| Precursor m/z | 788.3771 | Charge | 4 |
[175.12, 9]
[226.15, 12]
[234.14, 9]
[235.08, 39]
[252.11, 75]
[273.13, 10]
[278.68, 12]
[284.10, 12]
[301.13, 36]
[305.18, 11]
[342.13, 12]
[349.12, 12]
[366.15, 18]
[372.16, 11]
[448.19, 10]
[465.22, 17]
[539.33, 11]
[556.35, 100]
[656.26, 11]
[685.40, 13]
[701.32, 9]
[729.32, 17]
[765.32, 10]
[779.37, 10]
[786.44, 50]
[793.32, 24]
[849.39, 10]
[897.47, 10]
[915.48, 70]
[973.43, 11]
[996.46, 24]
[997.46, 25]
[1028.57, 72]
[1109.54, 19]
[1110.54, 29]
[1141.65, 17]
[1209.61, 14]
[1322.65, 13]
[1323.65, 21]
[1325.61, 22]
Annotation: {"y1 +R": 175.12, "y5": 556.35, "y5^2+": 278.68, "y6 +E": 685.40, "y7 +T": 786.44, "y8 +E": 915.48, "y9 +L": 1028.57, "y10 +L": 1141.65, "b2 +YH": 301.13, "b3 +A": 372.16, "b5 +M(ox)H": 656.26, "b6 +H": 793.32, "y5-NH3": 539.33, "y8-H2O": 897.47, "b6-CH4SO": 729.32, "a2": 273.13, "a6": 765.32, "PK internal": 226.15, "PED internal": 342.13}
Best match: YHAM(ox)HHPFTSPKPEDM(ox)ALLETEPGKVR, fairly high
Elemental formula: C139H212N38O42S2 | Explained intensity: 55% | Measured neutral mass: 3149.479 Da

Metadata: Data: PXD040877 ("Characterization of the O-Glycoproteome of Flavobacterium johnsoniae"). Organism: Flavobacterium johnsoniae UW101. Sample details: strain: UW101; material: soluble fraction; extract: SDS-PAGE gel bands, trypsin digest. Proteolytic enzyme: trypsin. Which instrument? Orbitrap Fusion Lumos.